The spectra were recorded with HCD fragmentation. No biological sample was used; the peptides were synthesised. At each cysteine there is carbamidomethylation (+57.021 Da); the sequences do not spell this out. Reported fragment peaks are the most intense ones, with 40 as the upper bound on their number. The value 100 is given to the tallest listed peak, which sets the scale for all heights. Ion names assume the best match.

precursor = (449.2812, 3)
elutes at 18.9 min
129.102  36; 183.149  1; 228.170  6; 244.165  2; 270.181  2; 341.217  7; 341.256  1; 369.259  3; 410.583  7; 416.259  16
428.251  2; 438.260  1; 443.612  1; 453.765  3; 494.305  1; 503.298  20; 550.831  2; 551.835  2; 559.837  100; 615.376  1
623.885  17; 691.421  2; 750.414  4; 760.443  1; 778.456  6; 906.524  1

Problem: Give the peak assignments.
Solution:
244.165 → y2
341.217 → y3
428.251 → y4
750.414 → y7
906.524 → y8
453.765 → y8^2
503.298 → y9^2
559.837 → y10^2
623.885 → y11^2
416.259 → y11^3
228.170 → b2
341.256 → b3
551.835 → b10^2
129.102 → y1-H2O
550.831 → y10-H2O^2
615.376 → y11-NH3^2
494.305 → b9-H2O^2
443.612 → precursor-NH3^3
369.259 → internal LVR

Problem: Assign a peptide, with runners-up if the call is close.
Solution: VKLVRPPQSPPK
Reliability: very strong, 99%
Lower-ranked matches: none close